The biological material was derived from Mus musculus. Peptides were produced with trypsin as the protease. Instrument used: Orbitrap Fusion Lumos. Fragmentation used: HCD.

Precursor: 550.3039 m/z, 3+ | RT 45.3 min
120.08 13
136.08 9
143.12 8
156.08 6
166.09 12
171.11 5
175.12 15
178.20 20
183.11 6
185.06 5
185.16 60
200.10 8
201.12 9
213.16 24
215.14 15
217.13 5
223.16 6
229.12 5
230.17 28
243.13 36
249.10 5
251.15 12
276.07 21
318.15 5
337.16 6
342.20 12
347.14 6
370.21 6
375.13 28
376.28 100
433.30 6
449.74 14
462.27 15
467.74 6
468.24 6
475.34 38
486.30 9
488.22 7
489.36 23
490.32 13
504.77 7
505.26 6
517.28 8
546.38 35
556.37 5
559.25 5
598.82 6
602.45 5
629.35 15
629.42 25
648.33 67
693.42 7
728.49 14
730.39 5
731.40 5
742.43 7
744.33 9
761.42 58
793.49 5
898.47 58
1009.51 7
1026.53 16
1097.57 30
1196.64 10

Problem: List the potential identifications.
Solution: C(cam)DVIAQGIVM(ox)AVK(tmt)
Conf.: 0.99

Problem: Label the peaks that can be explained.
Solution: tag ion at 230.17, b2 at 276.07, internal VM(ox)A at 318.15, a3 at 347.14, internal IAQG at 370.21, b3 at 375.13, y1 at 376.28, y2 at 475.34, b4 at 488.22, y3 at 546.38, b5 at 559.25, y4-CH4SO at 629.42, y4 at 693.42, y5-CH4SO at 728.49, b7 at 744.33

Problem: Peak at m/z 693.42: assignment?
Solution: It is y4 at m/z 693.42: the last 4 residues (MAVK), charge 1+.

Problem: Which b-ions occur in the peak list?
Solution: b2, b3, b4, b5 and b7.

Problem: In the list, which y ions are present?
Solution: y1, y2, y3 and y4.

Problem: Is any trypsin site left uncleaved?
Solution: Count: 0.